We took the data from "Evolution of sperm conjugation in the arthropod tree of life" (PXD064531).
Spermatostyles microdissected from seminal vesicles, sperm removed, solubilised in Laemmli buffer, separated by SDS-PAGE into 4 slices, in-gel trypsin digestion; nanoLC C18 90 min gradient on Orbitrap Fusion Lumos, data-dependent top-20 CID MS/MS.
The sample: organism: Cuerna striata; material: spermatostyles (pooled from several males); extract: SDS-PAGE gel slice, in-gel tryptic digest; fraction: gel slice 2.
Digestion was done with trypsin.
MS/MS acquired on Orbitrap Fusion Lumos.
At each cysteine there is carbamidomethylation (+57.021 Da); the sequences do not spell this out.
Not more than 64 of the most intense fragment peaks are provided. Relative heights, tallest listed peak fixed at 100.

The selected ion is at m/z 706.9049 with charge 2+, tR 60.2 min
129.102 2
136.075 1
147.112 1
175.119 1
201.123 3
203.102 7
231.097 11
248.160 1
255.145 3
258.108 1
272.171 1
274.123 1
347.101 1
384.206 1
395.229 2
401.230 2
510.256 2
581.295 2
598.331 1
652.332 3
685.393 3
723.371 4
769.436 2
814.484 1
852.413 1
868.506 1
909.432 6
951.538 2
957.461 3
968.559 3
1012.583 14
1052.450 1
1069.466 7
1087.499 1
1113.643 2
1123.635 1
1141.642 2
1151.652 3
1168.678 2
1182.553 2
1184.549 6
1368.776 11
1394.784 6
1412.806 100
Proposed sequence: FPRPTAVVTATPR
Reliability: 99%
Chemical formula: C64H105N19O17
Calculated mass: 1411.7936 Da
Precursor mass error: +1.2 ppm
Matched intensity: 60%
Bonds covered: 7 of 12
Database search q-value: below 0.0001
Protein: Uncharacterized protein (g.23122, A0A1B6FGV6)
Measured neutral mass: 1411.795 Da
Fragment annotation: y1 at 175.119, y2-NH3 at 255.145, y2 at 272.171, b3-NH3 at 384.206, b3 at 401.230, b7 at 769.436, y8 at 814.484, b8 at 868.506, b9-H2O at 951.538, y10 at 1012.583, a11 at 1113.643, b11-H2O at 1123.635, b11 at 1141.642, y11-NH3 at 1151.652, y11 at 1168.678, parent at 1412.806